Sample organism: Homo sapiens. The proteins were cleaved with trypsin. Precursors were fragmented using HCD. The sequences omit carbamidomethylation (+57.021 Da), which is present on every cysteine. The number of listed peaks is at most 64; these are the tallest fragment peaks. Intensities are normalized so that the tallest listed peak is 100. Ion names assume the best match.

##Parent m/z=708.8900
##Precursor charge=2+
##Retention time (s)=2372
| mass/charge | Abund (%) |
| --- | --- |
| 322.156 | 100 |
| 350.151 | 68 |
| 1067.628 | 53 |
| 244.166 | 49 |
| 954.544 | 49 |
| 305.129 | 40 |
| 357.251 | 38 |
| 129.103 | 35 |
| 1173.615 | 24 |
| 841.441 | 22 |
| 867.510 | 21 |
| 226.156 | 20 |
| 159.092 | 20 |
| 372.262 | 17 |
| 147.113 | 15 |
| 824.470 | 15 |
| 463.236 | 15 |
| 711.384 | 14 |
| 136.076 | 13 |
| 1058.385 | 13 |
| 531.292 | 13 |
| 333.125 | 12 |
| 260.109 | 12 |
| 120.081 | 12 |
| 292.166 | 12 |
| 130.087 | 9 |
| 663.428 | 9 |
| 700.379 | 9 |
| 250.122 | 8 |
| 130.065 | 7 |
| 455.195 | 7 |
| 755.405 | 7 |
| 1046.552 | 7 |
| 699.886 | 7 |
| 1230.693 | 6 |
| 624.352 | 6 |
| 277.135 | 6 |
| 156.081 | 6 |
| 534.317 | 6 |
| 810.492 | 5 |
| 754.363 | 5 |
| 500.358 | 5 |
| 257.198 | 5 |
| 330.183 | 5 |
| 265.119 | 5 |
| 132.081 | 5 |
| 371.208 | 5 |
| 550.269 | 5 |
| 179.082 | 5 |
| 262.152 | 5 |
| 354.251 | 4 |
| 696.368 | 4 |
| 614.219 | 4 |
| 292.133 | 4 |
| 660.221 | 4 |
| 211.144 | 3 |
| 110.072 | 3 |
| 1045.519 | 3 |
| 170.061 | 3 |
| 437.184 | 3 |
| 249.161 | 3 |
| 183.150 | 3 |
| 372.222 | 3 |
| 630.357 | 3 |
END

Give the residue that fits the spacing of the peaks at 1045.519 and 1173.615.
They sit 128.096 apart, and that matches lysine (K) (residue mass 128.095).

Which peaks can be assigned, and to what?
147.113: y1 +K
244.166: y2 +P
372.262: y3 +K
500.358: y4 +K
663.428: y5 +Y
810.492: y6 +F
867.510: y7 +G
954.544: y8 +S
1067.628: y9 +L
534.317: y9^2
1230.693: y10 +Y
350.151: b2 +WY
463.236: b3 +L
550.269: b4 +S
754.363: b6 +GF
1045.519: b8 +YK
1173.615: b9 +K
129.103: y1-18
130.087: y1-17
226.156: y2-18
354.251: y3-18
322.156: a2
699.886: p-18^2
700.379: p-17^2
257.198: int(KK)
292.133: int(SGF)
292.166: int(YK)
455.195: int(SGFY)
120.081: imm(F)
136.076: imm(Y)
159.092: imm(W)

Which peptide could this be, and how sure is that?
WYLSGFYKKPK
Match probability: 99%

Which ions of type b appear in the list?
b2, b3, b4, b6, b8 and b9.

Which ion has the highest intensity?
m/z: 322.156 | Ion: a2 | Description: the first 2 residues (WY), charge 1+, minus CO